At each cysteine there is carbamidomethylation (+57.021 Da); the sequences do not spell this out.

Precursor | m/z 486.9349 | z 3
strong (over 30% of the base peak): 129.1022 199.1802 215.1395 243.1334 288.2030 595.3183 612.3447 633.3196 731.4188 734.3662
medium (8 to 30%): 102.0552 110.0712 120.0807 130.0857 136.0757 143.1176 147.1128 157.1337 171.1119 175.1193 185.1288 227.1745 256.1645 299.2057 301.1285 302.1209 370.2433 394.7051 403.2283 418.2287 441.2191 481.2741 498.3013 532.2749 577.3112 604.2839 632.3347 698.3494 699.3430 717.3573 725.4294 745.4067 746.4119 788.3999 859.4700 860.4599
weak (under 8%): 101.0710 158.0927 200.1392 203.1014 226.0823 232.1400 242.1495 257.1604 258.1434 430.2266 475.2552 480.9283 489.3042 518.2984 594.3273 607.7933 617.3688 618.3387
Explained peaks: 175.1193 [y1] | 288.2030 [y2] | 403.2283 [y3] | 532.2749 [y4] | 633.3196 [y5] | 734.3662 [y6] | 299.2057 [b3] | 370.2433 [b4] | 498.3013 [b5] | 612.3447 [b6] | 725.4294 [b7] | 158.0927 [y1-17] | 481.2741 [b5-17] | 594.3273 [b6-18] | 595.3183 [b6-17] | 480.9283 [precursor-18(3+)] | 143.1176 [int. GI-28] | 157.1337 [int. IA-28] | 171.1119 [int. GI] | 185.1288 [int. IA] | 203.1014 [int. TT] | 215.1395 [int. LT] | 242.1495 [int. GIA] | 430.2266 [int. NLTT] | 101.0710 [imm. Q] | 102.0552 [imm. E]
Interpretation: KGIAQNLTTEDLR 99%
Theoretical neutral mass: 1457.7838 Da
Error: -0.6 ppm
Matched intensity: 52%
Bonds covered: 10 of 12
Protein match: Solute carrier family 22 member 22 (Slc22a22, Q8R0S9)
Precursor neutral mass: 1457.783 Da

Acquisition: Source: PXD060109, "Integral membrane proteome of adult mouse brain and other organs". The sample was sourced from Mus musculus. Protein digestion was performed with trypsin.